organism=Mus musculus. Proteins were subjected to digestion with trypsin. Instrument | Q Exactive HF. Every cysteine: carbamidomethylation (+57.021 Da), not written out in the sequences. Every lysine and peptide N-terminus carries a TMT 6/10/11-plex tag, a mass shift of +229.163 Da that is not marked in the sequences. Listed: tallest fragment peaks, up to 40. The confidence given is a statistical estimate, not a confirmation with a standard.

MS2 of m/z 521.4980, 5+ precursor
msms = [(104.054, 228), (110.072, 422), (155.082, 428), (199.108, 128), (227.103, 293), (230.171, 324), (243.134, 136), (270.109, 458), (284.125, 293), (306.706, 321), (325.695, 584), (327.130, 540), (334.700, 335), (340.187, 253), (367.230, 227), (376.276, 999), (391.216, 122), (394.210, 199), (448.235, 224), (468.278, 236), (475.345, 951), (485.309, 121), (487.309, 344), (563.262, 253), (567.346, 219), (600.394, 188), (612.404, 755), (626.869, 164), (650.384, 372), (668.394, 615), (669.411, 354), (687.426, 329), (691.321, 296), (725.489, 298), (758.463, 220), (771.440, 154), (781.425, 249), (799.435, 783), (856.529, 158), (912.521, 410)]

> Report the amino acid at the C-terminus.
The residue is lysine (K).

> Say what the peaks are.
376.276 is y1; 475.345 is y2; 612.404 is y3; 306.706 is y3++; 725.489 is y4; 856.529 is y5; 485.309 is y6++; 626.869 is y9++; 367.230 is b1; 468.278 is b2; 567.346 is b3; 668.394 is b4; 334.700 is b4++; 799.435 is b5; 912.521 is b6; 650.384 is b4-H2O; 325.695 is b4-H2O++; 781.425 is b5-H2O; 391.216 is b5-H2O++; 771.440 is a5; 155.082 is int(PG); 199.108 is int(PE-CO); 227.103 is int(PE); 243.134 is int(EL); 270.109 is int(PGD); 284.125 is int(GPE); 327.130 is int(PGDG); 340.187 is int(PEL); 104.054 is M immonium; 110.072 is H immonium; 230.171 is intact tag

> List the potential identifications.
1. HTVTMIPGDGIGPELMLHVK (very high, 99%)

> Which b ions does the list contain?
b1, b2, b3, b4, b5 and b6.

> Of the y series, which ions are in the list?
y1, y2, y3, y4, y5, y6 and y9.